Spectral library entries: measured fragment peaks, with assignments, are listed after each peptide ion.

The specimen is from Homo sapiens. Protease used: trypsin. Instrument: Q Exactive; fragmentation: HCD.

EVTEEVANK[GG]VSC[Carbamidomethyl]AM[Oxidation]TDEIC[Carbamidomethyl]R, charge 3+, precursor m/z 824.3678
102.056	9	a1
175.119	16	y1
183.113	30	?
201.124	100	a2
203.103	16	internal-TE-CO
211.108	18	b2-H2O
213.087	12	internal-TE-H2O
229.119	29	b2
231.098	42	internal-TE
259.093	16	internal-EE
294.145	11	?
312.156	31	b3-H2O
335.150	23	y2
342.130	7	internal-TEE-H2O
342.214	11	internal-K[GG]V
357.189	8	internal-NK[GG]
360.141	34	internal-TEE
423.188	15	?
428.226	15	internal-ANK[GG]
441.199	16	b4-H2O
448.235	14	y3
456.257	16	internal-NK[GG]V
459.210	12	b4
527.295	20	internal-VANK[GG]
570.242	14	b5-H2O
577.278	20	y4
588.254	8	b5
692.305	20	y5
793.353	35	y6
876.387	11	y7-CH4SO
893.395	9	?
940.388	18	y7
947.424	10	y8-CH4SO
1011.424	13	y8
1107.454	8	y9-CH4SO
1171.456	11	y9
1194.490	26	y10-CH4SO
1258.490	35	y10
1293.560	8	y11-CH4SO
1357.562	12	y11
Estimated confidence: 99%

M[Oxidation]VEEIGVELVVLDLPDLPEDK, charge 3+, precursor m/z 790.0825
102.056	13	immonium E
110.072	14	?
120.081	30	?
129.103	15	y1-H2O
136.076	17	?
147.113	11	y1
175.119	15	?
185.165	17	internal-LV-CO
187.145	12	?
199.108	12	?
201.124	13	internal-VE-CO
213.087	26	internal-PD
213.160	15	internal-LV
219.116	16	a2
229.119	15	internal-VE
247.111	13	b2
262.140	29	y2
297.182	27	?
326.172	17	internal-DLP
328.187	26	internal-VLD
342.130	16	internal-PED
376.155	11	b3
452.211	17	?
488.237	100	y4
505.197	20	b4
508.754	24	?
558.288	17	?
585.356	45	?
601.321	34	y5
618.282	14	b5
675.304	15	b6
774.372	19	b7
813.401	70	y7
858.519	11	?
903.416	56	b8
926.485	15	y8
1016.500	27	b9
1041.511	24	y9
1154.599	14	y10
1169.703	40	?
Estimated confidence: 99%